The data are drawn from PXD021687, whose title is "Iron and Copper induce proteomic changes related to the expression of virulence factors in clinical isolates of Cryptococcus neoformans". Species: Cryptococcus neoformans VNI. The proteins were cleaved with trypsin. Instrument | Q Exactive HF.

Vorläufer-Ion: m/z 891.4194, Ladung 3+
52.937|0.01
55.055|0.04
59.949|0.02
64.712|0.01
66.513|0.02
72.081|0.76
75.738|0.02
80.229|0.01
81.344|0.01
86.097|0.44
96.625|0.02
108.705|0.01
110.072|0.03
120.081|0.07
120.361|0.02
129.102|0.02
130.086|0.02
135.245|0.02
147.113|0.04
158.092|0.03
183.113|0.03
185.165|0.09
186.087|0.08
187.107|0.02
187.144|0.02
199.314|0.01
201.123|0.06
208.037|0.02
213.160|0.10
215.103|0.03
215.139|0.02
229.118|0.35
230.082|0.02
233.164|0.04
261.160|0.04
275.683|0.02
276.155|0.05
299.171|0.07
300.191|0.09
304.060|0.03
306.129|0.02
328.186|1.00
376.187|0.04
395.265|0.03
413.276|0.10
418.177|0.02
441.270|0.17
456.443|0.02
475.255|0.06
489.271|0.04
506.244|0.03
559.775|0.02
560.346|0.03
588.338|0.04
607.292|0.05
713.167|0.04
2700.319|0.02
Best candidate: LDVLFNNAGIMHPDDDNAITTEEK
Estimated confidence: probable
Other contenders: none
Modifications: none; Calculated mass: 2671.2436 Da; Precursor mass error: -2.7 ppm; Share of listed intensity explained: 87%; Backbone bonds with an ion: 8 of 23; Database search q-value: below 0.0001; Protein match: Short-chain dehydrogenase (CNAG_06764, J9VI22); Residues the ladder does not order: L1-D2, N6-I19, T21-E22
Marked peaks: y1 (147.113), y2 (276.155), y4 (506.244), y5 (607.292), b2 (229.118), b3 (328.186), b4 (441.270), b5 (588.338), y1-H2O (129.102), y1-NH3 (130.086), a2 (201.123), a3 (300.191), a4 (413.276), a5 (560.346), int NA-CO (158.092), int VL-CO (185.165), int NA (186.087), int DV-CO (187.107), int IT-CO (187.144), int VL (213.160), int DV (215.103), int IT (215.139), int LF-CO (233.164), int LF (261.160), int NAI (299.171), int DVLF (475.255), immonium V (72.081), immonium L/I (86.097), immonium H (110.072), immonium F (120.081)